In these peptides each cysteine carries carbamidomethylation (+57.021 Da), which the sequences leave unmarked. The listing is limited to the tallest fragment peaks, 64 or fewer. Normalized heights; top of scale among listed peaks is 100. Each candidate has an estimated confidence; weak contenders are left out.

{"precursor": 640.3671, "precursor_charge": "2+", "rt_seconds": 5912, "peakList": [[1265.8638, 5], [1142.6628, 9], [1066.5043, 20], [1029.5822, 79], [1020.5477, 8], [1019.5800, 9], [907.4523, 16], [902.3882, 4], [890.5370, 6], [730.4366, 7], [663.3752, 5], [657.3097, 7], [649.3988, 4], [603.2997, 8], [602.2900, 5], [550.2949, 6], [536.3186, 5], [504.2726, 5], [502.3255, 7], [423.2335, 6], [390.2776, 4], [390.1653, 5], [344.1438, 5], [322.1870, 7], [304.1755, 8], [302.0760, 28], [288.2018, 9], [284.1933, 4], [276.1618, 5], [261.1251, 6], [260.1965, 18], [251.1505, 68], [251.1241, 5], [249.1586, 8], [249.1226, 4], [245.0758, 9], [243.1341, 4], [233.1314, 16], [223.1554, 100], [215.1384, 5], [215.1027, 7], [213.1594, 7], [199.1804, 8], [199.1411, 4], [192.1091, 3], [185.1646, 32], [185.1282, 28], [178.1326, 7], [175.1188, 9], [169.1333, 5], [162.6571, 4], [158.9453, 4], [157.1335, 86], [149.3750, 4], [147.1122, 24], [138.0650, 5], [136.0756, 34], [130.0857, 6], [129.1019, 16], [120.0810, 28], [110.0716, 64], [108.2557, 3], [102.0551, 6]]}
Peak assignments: y(1) = 147.1122, y(2) = 260.1965, y(4) = 502.3255, y(6) = 730.4366, y(7)^2 = 423.2335, y(9) = 1029.5822, y(10) = 1142.6628, b(2) = 251.1505, b(3) = 322.1870, b(5) = 550.2949, b(6) = 663.3752, b(8) = 907.4523, b(9) = 1020.5477, y(1)-18 = 129.1019, y(1)-17 = 130.0857, b(3)-18 = 304.1755, a(2) = 223.1554, internal-IA-28 = 157.1335, internal-IA = 185.1282, internal-EL-28 = 215.1384, internal-EL = 243.1341, internal-DE = 245.0758, internal-DLD = 344.1438, immonium E = 102.0551, immonium H = 110.0716
Top hit: HIALDLDELLK
ID confidence: near certain
Competing matches: n/a
PTMs: none
Calculated mass: 1278.7184 Da
Backbone bonds with an ion: 10 of 10
Organism: Arabidopsis thaliana
Residues whose order the peaks leave open: none

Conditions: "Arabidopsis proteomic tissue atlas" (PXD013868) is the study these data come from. The origin of the sample is Arabidopsis thaliana. Atlas of the proteome and phosphoproteome of 30 tissues of Arabidopsis thaliana Col-0, with protein complex profiling by size-exclusion chromatography in leaf, flower and root, and a seed protein chase experiment with cycloheximide or MG132 over 8 to 24 h. Each sample was deeply fractionated offline, so runs are fractions of samples. Conditions of this sample: strain: Columbia-0; genotype: wild type. Digestion of the proteins employed trypsin. Spectra from Q Exactive HF, fragmentation method HCD.